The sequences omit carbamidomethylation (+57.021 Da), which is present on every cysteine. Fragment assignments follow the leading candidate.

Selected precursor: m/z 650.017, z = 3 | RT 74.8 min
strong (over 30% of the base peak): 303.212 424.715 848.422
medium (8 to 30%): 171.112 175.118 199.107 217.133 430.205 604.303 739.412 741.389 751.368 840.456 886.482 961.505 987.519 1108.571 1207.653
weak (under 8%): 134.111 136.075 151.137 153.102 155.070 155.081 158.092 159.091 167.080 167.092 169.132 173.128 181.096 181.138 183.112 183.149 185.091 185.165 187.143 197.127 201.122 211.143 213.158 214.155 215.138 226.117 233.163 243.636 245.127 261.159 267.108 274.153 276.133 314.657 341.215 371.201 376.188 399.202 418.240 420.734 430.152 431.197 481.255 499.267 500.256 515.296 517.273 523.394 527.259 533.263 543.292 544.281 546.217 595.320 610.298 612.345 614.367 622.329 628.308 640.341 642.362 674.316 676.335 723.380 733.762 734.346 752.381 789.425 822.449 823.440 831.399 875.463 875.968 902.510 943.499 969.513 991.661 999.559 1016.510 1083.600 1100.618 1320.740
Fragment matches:
mz,ion
848.422,y(7)+
303.212,y(2)+
424.715,y(7)++
171.112,a(2)+
1108.571,y(9)+
840.456,b(8)+
741.389,b(7)+
604.303,y(5)+
751.368,y(6)+
175.118,y(1)+
217.133,internal-PF-CO
987.519,b(9)+
199.107,b(2)+
961.505,y(8)+
430.205,internal-PGFQ
1207.653,y(10)+
543.292,internal-PGFQL
640.341,internal-PPGFQL
546.217,internal-PFADD
628.308,b(6)+
155.081,internal-PG
789.425,y(13)-H2O++
969.513,b(9)-H2O+
642.362,internal-PGFQLV
822.449,b(8)-H2O+
875.968,y(15)++ isotope
418.240,y(3)+
245.127,internal-PF
831.399,y(7)-NH3+
527.259,internal-PPGFQ
875.463,y(15)++
533.263,y(4)+
723.380,b(7)-H2O+
183.149,internal-LP-CO
1100.618,b(10)+
233.163,internal-FL-CO
943.499,y(8)-H2O+
399.202,internal-PPGF
181.096,b(2)-H2O+
1320.740,y(11)+
823.440,b(8)-NH3+
734.346,y(6)-NH3+
185.165,internal-LV-CO
158.092,y(1)-NH3+
276.133,internal-FQ
376.188,y(6)++
213.158,internal-LV
211.143,internal-LP
610.298,b(6)-H2O+
481.255,y(8)++
341.215,internal-QLV
595.320,y(10)-H2O++
261.159,internal-FL
Peptide call: TPPGFQLVFLPFADDKR, fairly confident
Modified residues: none
Calculated monoisotopic mass: 1947.0254 Da
Share of listed intensity explained: 80%
Backbone bonds with an ion: 12 of 16
Protein match: X-ray repair cross-complementing protein 6 (XRCC6, P12956)
Residues the ladder does not order: T1-P2, P3-Q6

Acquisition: Origin (species): Homo sapiens. MS2 fragmentation method: HCD.